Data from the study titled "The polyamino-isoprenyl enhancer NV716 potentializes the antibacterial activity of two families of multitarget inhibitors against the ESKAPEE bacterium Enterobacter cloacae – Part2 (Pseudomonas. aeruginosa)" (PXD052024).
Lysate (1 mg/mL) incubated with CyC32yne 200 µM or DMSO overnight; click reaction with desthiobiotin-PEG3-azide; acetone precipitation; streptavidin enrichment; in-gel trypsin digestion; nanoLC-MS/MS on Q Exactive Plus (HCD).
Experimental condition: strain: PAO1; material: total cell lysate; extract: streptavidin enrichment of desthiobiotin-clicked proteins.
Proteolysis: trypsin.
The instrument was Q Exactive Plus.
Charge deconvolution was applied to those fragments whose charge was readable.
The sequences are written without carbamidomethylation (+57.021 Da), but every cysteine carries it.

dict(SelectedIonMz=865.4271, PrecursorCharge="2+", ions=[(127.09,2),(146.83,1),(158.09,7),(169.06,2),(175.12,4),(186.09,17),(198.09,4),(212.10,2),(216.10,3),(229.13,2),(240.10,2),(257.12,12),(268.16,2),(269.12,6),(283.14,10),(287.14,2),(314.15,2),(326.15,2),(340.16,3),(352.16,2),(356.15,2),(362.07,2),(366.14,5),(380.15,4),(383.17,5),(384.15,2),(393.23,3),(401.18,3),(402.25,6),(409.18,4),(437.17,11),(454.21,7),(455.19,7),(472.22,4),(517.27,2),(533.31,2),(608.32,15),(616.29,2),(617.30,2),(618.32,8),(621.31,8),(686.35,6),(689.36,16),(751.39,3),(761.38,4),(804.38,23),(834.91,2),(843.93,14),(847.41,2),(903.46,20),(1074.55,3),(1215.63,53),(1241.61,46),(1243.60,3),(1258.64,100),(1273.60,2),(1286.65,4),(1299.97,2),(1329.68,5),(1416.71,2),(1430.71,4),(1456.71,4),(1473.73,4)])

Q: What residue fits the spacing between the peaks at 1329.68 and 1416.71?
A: Delta = 87.03; match: serine (S) (residue mass 87.03).

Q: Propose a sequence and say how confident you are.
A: NAAGSAPSK[+43.0058]VDATDNLR - 90%

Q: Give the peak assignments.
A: a2 158.09; b2-NH3 169.06; y1 175.12; b2 186.09; internal AGS-H2O 198.09; internal AGS 216.10; a3 229.13; b3-NH3 240.10; b3 257.12; internal AAGS 287.14; b4 314.15; b5-H2O 383.17; b5-NH3 384.15; b5 401.18; y3 402.25; b6-H2O 454.21; b6-NH3 455.19; b6 472.22; y4 517.27; y5 618.32; y11-NH3++ 621.31; y6 689.36; y7 804.38; y8 903.46; y9 1074.55; y11-NH3 1241.61; y11 1258.64; y12 1329.68; y13 1416.71; y14-NH3 1456.71; y14 1473.73

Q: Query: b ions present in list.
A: b2, b3, b4, b5 and b6.

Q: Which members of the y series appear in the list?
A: y1, y3, y4, y5, y6, y7, y8, y9, y11, y12, y13 and y14.

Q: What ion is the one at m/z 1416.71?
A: The ion observed at m/z 1416.71 is y13. It represents the last 13 residues (SAPSKVDATDNLR), charge 1+.